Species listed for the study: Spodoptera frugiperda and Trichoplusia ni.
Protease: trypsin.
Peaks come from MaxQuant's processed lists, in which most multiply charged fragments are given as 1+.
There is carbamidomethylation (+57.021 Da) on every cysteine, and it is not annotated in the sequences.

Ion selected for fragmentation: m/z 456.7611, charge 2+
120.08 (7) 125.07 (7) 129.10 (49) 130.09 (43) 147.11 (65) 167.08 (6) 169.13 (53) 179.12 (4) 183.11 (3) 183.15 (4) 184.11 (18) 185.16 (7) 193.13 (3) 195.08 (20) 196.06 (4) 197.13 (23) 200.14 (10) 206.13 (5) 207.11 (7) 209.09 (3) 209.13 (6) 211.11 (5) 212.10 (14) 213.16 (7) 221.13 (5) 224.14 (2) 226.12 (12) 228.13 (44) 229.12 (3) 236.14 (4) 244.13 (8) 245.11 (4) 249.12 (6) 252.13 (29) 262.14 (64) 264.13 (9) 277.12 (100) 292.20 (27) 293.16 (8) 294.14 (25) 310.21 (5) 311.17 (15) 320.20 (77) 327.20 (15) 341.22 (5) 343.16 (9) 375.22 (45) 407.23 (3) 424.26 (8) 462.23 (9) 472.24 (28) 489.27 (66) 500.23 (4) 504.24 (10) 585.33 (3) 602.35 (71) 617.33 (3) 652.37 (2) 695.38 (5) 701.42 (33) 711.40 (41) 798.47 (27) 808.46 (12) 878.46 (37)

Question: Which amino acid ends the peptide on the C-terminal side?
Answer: K = lysine.

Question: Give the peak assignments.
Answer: y1-H2O = 129.10, y1-NH3 = 130.09, y1 = 147.11, int. PV-CO = 169.13, a2 = 184.11, int. VL-CO = 185.16, b2-NH3 = 195.08, int. PV = 197.13, int. LN-CO = 200.14, b2 = 212.10, int. VL = 213.16, int. LN = 228.13, int. LD = 229.12, y2-H2O = 244.13, y2-NH3 = 245.11, y2 = 262.14, b3-H2O = 293.16, b3-NH3 = 294.14, int. PVL = 310.21, b3 = 311.17, int. VLN = 327.20, int. LNL = 341.22, int. NLD = 343.16, y3 = 375.22, b4-NH3 = 407.23, b4 = 424.26, y4-NH3 = 472.24, y4 = 489.27, y5-NH3 = 585.33, y5 = 602.35, int. PVLNLD = 652.37, y6 = 701.42, y7 = 798.47

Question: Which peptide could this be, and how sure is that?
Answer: NPVLNLDK
Match confidence: near certain

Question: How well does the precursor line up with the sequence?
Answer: Since the calculated m/z is 456.7611, the error works out to 0.0 ppm.